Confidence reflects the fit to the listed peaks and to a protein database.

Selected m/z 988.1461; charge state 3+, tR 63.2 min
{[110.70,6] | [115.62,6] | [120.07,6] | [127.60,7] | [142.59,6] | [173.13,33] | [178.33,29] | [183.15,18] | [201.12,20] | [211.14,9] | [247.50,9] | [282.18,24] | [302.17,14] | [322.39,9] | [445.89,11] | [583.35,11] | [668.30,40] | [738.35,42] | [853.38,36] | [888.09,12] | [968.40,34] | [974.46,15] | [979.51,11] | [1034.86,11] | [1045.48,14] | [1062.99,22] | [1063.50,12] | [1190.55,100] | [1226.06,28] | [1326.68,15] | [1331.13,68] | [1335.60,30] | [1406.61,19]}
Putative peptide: SITPLAPSAPHLNAADAPNGVDDGFGGSSAR
Probability correct: 0.90
Other contenders: nothing close
Mods: none
Elemental formula: C126H196N38O45
Share of listed intensity explained: 76%
Cleavages seen: 10 of 30
Precursor neutral mass: 2961.416 Da
Stretches of unproven order: S1-I2, P4-L5, P7-A9, P10-D16, P18-V21, G24-R31
Annotated peaks: {"173.13": "a2", "183.15": "int. PL-CO", "201.12": "b2", "211.14": "int. PL", "282.18": "int. PLA", "302.17": "b3", "583.35": "b6", "668.30": "y14²⁺", "738.35": "y8", "853.38": "y9", "968.40": "y10", "1062.99": "y22²⁺", "1190.55": "y25²⁺", "1226.06": "y26²⁺", "1331.13": "y28²⁺", "1335.60": "y14", "1406.61": "y15"}

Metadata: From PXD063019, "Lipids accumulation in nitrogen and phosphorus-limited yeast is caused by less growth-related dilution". Species in the dataset: Yarrowia lipolytica and Rhodotorula toruloides. Sample conditions: strain: IFO0880; material: cells; method: label-free data-dependent acquisition, Orbitrap Fusion Lumos. Digestion: trypsin. Fragmentation was carried out by HCD.